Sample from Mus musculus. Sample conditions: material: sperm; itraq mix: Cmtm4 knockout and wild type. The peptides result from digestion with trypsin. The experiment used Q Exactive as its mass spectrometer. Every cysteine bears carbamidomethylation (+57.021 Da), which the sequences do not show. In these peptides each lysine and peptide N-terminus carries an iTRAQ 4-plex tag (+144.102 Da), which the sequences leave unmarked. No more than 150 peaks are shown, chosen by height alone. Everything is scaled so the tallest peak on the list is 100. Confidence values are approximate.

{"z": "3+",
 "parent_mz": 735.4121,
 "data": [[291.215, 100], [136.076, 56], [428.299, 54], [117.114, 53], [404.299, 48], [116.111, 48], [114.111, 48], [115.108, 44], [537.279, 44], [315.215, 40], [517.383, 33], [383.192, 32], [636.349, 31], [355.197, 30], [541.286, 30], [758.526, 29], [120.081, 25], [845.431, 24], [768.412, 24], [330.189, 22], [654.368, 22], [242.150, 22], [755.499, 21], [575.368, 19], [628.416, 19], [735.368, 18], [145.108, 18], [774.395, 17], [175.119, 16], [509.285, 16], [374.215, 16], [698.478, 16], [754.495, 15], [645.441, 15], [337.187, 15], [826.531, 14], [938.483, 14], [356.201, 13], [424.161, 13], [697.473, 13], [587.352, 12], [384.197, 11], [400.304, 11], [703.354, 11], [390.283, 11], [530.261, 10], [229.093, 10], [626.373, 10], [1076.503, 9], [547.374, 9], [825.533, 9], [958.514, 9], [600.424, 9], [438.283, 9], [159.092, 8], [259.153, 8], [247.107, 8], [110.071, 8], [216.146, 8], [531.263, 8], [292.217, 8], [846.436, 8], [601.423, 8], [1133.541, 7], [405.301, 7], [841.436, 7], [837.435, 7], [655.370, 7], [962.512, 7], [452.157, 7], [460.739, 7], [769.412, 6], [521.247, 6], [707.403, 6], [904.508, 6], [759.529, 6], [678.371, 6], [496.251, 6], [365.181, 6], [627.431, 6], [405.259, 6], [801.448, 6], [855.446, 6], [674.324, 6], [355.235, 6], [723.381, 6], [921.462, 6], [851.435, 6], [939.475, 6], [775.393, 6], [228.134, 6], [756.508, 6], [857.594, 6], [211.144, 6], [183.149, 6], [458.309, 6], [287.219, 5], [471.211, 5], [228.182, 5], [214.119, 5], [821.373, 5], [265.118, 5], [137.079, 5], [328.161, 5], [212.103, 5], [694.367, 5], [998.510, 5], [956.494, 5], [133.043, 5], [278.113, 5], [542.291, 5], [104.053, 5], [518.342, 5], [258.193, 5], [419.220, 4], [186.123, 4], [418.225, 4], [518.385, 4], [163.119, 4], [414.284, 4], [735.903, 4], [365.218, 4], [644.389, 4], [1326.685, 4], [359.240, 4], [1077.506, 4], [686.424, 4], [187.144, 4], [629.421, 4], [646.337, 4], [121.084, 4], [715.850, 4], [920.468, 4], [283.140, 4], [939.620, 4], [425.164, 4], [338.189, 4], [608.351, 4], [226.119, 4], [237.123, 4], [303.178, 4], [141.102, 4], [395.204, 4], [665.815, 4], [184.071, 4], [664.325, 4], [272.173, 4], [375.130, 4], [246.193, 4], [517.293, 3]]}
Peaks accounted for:
  114.111 reporter ion
  115.108 reporter ion
  116.111 reporter ion
  117.114 reporter ion
  136.076 immonium Y
  137.079 immonium Y+i
  145.108 whole tag
  259.153 b1
  283.140 int APN
  291.215 y1
  292.217 y1+i
  328.161 int NNV
  330.189 b2
  355.235 int LQL
  404.299 y2
  405.301 y2+i
  517.383 y3
  518.385 y3+i
  541.286 b4
  542.291 b4+i
  626.373 a5
  627.431 y4-H2O
  628.416 y4-NH3
  629.421 y4-NH3+i
  645.441 y4
  654.368 b5
  655.370 b5+i
  758.526 y5
  759.529 y5+i
  768.412 b6
  769.412 b6+i
  837.435 b7-H2O
  855.446 b7
  857.594 y6
  938.483 b8-H2O
  956.494 b8
First choice: NAPNLNSTYNNVLQLIK (high, 99%)
Monoisotopic mass: 2203.2205 Da
Precursor mass error: -2.7 ppm
Explained intensity: 41%
Cleavages seen: 13 of 16
From protein: Intermembrane lipid transfer protein VPS13A (Vps13a, Q5H8C4)
Species: Mus musculus
Measured neutral mass: 2203.214 Da